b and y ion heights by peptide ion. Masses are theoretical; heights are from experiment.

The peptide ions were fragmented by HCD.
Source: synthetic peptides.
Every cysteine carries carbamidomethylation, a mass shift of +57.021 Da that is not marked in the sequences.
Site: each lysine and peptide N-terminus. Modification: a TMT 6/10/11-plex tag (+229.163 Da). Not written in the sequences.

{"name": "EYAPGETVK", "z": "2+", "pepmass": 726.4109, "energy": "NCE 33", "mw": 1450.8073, "x": [359.213, 376.276, 430.258, 465.777, 475.344, 522.276, 576.392, 593.313, 690.366, 705.434, 747.387, 762.456, 859.509, 876.430, 930.546, 977.478, 1076.546, 1093.609], "RelativeIntensity": [620, 500, 80, 10, 120, 570, 220, 1000, 30, 50, 30, 80, 790, 90, 160, 60, 60, 130], "ion": ["b1", "y1", "y6^2", "y7^2", "y2", "b2", "y3", "b3", "b4", "y4", "b5", "y5", "y6", "b6", "y7", "b7", "b8", "y8"]}

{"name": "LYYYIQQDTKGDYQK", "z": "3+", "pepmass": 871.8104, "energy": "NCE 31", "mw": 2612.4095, "x": [343.254, 376.276, 504.334, 506.318, 598.856, 649.379, 667.398, 669.381, 706.893, 770.922, 832.444, 834.951, 839.446, 887.993, 891.494, 945.528, 973.025, 974.017, 1054.557, 1055.548, 1073.587, 1136.089, 1316.672], "RelativeIntensity": [350, 200, 50, 250, 50, 1000, 400, 250, 100, 100, 200, 150, 150, 150, 150, 150, 150, 350, 150, 50, 50, 150, 100], "ion": ["b1", "y1", "y2", "b2", "y6^2", "y7^2", "y3", "b3", "y8^2", "y9^2", "b4", "y10^2", "y5", "b10^2", "y11^2", "b5", "y12^2", "b12^2", "y13^2", "b13^2", "b6", "y14^2", "b8"]}

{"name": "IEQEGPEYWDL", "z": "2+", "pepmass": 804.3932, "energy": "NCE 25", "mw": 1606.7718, "x": [247.129, 343.254, 433.208, 472.297, 596.271, 600.355, 729.398, 786.419, 822.367, 879.388, 1012.515, 1175.578, 1361.657, 1476.684], "RelativeIntensity": [120, 40, 160, 60, 50, 120, 340, 450, 40, 30, 1000, 970, 60, 40], "ion": ["y2", "b1", "y3", "b2", "y4", "b3", "b4", "b5", "y6", "y7", "b7", "b8", "b9", "b10"]}